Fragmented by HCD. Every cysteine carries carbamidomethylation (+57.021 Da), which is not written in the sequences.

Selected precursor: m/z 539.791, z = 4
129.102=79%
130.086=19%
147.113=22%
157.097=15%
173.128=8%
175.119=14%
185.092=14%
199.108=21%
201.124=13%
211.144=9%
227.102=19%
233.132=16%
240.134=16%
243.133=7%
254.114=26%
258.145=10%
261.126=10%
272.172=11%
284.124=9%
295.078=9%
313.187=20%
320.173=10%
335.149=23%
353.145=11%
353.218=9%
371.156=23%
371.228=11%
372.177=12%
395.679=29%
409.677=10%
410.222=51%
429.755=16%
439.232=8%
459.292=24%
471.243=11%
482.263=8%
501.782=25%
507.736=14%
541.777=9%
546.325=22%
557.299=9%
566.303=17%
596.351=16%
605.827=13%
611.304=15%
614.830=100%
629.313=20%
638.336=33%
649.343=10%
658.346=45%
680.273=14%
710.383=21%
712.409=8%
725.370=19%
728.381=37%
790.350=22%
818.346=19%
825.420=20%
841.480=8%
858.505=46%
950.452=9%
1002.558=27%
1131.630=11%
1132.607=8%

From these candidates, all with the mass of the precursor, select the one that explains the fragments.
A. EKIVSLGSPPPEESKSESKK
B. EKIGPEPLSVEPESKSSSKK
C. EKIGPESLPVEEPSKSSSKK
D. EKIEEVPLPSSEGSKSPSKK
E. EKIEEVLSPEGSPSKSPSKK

Result: E, EKIEEVLSPEGSPSKSPSKK. b and y ions with a match: 3 for A, 3 for B, 3 for C, 8 for D and 16 for E.

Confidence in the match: 99%
Labelled peaks: 614.83 is y12 2+, 129.10 is y1-H2O, 410.22 is y12 3+, 858.51 is y8, 658.35 is y13 2+, 728.38 is b6, 1002.56 is y10, 501.78 is y10 2+, 459.29 is y4, 371.16 is internal SPEG, 546.33 is y5, 147.11 is y1, 199.11 is internal PE-CO, 313.19 is internal PSK, 629.31 is b5, 130.09 is y1-NH3, 227.10 is internal PE, 566.30 is y11 2+, 429.76 is y8 2+, 240.13 is b2-H2O, 157.10 is internal SP-CO, 611.30 is b5-H2O, 185.09 is internal SP, 605.83 is y12-H2O 2+, 201.12 is internal LS, 372.18 is internal IEE, 471.24 is internal IEEV, 371.23 is b3, 258.15 is b2, 649.34 is y13-H2O 2+, 353.22 is b3-H2O, 557.30 is y11-H2O 2+, 284.12 is internal PEG, 173.13 is internal LS-CO, 439.23 is y13 3+, 482.26 is b4-H2O, 243.13 is internal IE